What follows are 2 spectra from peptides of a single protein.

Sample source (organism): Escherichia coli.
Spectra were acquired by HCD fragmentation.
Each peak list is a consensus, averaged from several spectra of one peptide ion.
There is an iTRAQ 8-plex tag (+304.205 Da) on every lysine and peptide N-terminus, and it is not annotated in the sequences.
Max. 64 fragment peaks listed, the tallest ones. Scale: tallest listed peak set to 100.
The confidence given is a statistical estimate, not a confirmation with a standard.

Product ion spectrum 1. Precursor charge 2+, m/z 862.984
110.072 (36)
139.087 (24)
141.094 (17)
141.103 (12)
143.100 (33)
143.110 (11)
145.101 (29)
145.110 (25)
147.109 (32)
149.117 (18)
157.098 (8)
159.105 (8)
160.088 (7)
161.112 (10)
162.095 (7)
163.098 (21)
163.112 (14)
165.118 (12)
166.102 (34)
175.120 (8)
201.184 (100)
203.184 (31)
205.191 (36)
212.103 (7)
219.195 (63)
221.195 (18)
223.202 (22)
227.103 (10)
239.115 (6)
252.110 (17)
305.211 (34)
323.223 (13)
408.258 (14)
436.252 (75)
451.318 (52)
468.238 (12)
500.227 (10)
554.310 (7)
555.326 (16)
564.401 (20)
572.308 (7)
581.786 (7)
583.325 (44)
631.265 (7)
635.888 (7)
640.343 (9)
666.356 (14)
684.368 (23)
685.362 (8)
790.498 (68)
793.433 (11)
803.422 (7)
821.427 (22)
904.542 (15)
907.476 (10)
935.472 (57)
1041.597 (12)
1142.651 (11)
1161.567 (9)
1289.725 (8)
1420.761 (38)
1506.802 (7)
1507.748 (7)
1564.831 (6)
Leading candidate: MFTHNPELK
Probability correct: 99%
Identified fragments: immonium H 110.072; cleaved tag 305.211; a1 408.258; b1 436.252; y1 451.318; b5(2+) 468.238; int(FTHN) 500.227; a2 555.326; y2 564.401; b2 583.325; b3-H2O 666.356; b3 684.368; b3+i 685.362; y4 790.498; a4 793.433; b4-H2O 803.422; b4 821.427; y5 904.542; a5 907.476; b5 935.472; y6 1041.597; y7 1142.651; b7 1161.567; y8 1289.725

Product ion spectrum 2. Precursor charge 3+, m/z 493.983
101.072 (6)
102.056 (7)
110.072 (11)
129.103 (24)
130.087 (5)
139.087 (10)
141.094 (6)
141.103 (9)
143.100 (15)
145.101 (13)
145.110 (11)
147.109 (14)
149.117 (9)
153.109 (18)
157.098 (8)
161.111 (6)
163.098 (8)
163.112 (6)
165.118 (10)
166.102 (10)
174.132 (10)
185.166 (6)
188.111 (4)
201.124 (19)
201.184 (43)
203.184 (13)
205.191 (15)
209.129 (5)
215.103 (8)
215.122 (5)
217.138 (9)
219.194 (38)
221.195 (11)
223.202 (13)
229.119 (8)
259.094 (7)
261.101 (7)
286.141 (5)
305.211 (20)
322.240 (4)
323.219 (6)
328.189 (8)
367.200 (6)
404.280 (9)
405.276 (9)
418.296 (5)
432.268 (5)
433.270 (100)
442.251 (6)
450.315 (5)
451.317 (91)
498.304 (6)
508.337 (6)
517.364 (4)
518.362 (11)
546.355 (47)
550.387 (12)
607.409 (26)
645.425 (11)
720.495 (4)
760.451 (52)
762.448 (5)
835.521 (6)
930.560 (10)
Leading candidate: QLVDLGVK
Probability correct: 99%
Identified fragments: immonium Q 101.072; int(GV-CO) 129.103; int(GV) 157.098; int(DL-CO) 201.124; int(VD) 215.103; int(DL) 229.119; int(DLG) 286.141; cleaved tag 305.211; int(LVD) 328.189; a1 405.276; b1 433.270; y1 451.317; a2 518.362; b2 546.355; y2 550.387; y3 607.409; b3 645.425; y4 720.495; b4 760.451; y5 835.521; b6 930.560

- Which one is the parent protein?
  Flavohemoprotein (hmp, P24232).

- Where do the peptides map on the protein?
  MFTHNPELK (32-40), QLVDLGVK (374-381).

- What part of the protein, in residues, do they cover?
  Coverage 4% (17/396 residues).